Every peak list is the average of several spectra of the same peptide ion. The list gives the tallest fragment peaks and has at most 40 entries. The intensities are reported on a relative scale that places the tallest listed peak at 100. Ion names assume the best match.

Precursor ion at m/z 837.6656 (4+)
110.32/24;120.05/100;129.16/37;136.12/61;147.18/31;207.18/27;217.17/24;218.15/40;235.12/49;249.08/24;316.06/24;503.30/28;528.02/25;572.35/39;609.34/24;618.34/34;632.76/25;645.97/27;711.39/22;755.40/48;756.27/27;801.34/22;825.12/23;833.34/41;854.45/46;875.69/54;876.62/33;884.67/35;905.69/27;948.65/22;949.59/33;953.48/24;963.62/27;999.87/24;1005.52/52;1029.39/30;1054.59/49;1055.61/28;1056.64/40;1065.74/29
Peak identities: 147.18 -> y1 +K, 218.15 -> y2 +A, 503.30 -> y5 +VSV, 618.34 -> y6 +D, 755.40 -> y7 +H, 854.45 -> y8 +V, 953.48 -> y9 +V, 1054.59 -> y10 +T, 528.02 -> y10(2+), 609.34 -> y11(2+) +Y, 1029.39 -> y19(2+), 948.65 -> y25(3+), 1005.52 -> y27(3+) +NG, 235.12 -> b2 +FS, 572.35 -> b10(2+), 645.97 -> b11(2+) +F, 884.67 -> b16(2+), 129.16 -> y1-H2O, 217.17 -> b2-H2O, 316.06 -> b3-H2O, 825.12 -> b15-H2O(2+), 207.18 -> a2, 711.39 -> b12(2+) or b19(3+), 833.34 -> parent-H2O(4+), 120.05 -> F immonium, 136.12 -> Y immonium, 756.27 -> y7+i, 1055.61 -> y10+i
First choice: FSVNGKPIYHFMGTSTFSQ(+0.98)YTVVHDVSVAK
Conf.: 0.70
Lower-ranked matches: FSVN(+0.98)GKPIYHFMGTSTFSQYTVVHDVSVAK (0.25)
Localization is not certain.
Source protein: Alcohol dehydrogenase class-3 (FDH, P93629); Residues: 135-164

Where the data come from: The sample material stems from Zea mays. Fragmentation technique: HCD. Fragment masses are of low resolution, good to about 0.5 m/z.